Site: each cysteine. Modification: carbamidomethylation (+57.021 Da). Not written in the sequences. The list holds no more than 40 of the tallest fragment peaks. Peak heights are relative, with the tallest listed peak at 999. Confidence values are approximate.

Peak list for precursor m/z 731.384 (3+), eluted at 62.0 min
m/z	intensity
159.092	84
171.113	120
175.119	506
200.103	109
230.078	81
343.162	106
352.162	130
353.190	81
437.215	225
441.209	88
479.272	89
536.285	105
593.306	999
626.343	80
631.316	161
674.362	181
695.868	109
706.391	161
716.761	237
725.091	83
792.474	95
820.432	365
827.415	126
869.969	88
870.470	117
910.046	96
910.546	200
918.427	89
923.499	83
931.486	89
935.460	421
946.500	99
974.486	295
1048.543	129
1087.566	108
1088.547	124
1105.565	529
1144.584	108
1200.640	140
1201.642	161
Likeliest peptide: GK[Carbamyl]HLFSGGFLGLDNIGVFDR
Conf.: probable, 90%
Modifications: carbamylation on K2
Molecular formula: C100H150N28O28
Theoretical neutral mass: 2191.1174 Da
Share of listed intensity explained: 73%
Species: Candidatus Nitrospira
Fragment ions: int(LG) (171.11), y1 (175.12), int(DN) (230.08), int(LDN) (343.16), y3 (437.22), b4 (479.27), y4 (536.29), y5 (593.31), b5 (626.34), y12-H2O²⁺ (674.36), y6 (706.39), y7 (820.43), b8 (827.42), y8-NH3 (918.43), y8 (935.46), b9 (974.49), y9 (1048.54), b10 (1087.57), y10-NH3 (1088.55), y10 (1105.57), b11 (1144.58), y11-H2O (1200.64), y11-H2O iso1 (1201.64)

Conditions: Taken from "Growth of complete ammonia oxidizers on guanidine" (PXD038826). Species: Candidatus Nitrospira inopinata. Peptides were produced with trypsin as the protease. How were the spectra acquired? On Q Exactive HF, using HCD.